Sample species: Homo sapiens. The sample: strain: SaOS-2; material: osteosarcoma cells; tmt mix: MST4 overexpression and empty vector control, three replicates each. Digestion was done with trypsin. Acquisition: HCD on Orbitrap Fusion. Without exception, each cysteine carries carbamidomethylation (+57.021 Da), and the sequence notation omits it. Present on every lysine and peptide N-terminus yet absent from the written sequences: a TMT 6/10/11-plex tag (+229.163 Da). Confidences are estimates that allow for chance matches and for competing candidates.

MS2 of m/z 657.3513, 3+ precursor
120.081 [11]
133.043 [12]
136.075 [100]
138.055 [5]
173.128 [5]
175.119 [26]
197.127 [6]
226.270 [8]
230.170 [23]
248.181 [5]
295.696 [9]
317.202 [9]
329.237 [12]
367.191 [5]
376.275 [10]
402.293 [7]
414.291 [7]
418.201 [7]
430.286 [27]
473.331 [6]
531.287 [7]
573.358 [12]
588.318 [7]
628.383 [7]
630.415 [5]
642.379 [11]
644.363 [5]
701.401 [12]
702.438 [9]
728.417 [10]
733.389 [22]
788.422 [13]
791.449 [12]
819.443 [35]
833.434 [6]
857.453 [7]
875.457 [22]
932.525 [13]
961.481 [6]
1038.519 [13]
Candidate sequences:
#1 SLPEYLYSSGLLQDR - almost certain, 99%
Precursor error: -2.0 ppm; Explained intensity: 61%; Bonds covered: 10 of 14; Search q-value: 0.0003; Protein match: Acyl-coenzyme A thioesterase MBLAC2 (MBLAC2, Q68D91); Position in protein: 52-66; Protein's organism: Homo sapiens; Order not shown by the fragments: P3-Y5, S9-G10, Q13-D14
Ions assigned:
120.081 [11] ?
133.043 [12] ?
136.075 [100] imm(Y)
138.055 [5] ?
173.128 [5] ?
175.119 [26] y1+
197.127 [6] ?
226.270 [8] ?
230.170 [23] tag ion
248.181 [5] ?
295.696 [9] ?
317.202 [9] b1+
329.237 [12] ?
367.191 [5] ?
376.275 [10] ?
402.293 [7] a2+
414.291 [7] ?
418.201 [7] y3+
430.286 [27] b2+
473.331 [6] ?
531.287 [7] y4+
573.358 [12] ?
588.318 [7] ?
628.383 [7] ?
630.415 [5] ?
642.379 [11] ?
644.363 [5] y5+
701.401 [12] ?
702.438 [9] ?
728.417 [10] ?
733.389 [22] ?
788.422 [13] y7+
791.449 [12] a5+
819.443 [35] b5+
833.434 [6] ?
857.453 [7] y8-H2O+
875.457 [22] y8+
932.525 [13] b6+
961.481 [6] ?
1038.519 [13] y9+